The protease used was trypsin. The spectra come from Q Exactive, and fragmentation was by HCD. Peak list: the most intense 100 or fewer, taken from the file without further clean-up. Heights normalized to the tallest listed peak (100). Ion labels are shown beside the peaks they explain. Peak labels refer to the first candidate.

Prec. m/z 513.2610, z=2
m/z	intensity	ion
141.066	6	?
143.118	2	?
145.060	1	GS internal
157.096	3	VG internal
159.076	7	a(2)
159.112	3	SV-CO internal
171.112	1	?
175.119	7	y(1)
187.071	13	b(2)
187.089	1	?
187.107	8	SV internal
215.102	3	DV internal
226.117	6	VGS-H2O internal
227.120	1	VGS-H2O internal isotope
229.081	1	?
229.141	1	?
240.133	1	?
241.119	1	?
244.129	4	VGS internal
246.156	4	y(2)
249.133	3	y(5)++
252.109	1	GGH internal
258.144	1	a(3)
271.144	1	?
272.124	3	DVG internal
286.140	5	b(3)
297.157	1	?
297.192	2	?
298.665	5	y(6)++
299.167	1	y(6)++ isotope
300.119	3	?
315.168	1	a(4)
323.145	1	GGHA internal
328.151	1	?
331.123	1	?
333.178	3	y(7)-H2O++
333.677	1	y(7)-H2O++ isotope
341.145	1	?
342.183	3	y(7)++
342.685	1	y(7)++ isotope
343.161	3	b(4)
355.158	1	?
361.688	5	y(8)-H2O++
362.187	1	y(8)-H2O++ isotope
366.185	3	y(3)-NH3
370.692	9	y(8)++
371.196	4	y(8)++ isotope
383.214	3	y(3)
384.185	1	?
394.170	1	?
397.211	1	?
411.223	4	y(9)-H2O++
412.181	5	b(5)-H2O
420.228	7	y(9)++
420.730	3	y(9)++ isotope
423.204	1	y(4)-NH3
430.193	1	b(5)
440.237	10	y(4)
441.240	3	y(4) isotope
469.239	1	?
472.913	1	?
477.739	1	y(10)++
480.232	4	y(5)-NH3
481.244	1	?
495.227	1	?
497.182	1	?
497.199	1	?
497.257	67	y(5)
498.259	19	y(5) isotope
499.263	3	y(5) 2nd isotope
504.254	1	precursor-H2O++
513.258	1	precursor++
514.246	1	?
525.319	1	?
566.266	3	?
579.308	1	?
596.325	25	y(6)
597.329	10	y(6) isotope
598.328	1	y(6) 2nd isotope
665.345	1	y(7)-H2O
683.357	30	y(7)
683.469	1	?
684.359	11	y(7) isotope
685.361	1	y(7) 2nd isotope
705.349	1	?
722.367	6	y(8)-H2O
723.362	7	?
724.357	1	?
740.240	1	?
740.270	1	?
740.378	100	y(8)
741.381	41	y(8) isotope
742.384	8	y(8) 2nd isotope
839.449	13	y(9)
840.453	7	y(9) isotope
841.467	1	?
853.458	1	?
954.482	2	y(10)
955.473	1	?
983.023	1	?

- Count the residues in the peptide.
  Number of residues: 11.

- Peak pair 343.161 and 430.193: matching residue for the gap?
  A residue mass of 87.032, that of serine (S), matches the observed gap of 87.032.

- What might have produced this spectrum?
  ADVGSVGGHAR
Confidence: almost certain, 99%
Not ruled out: -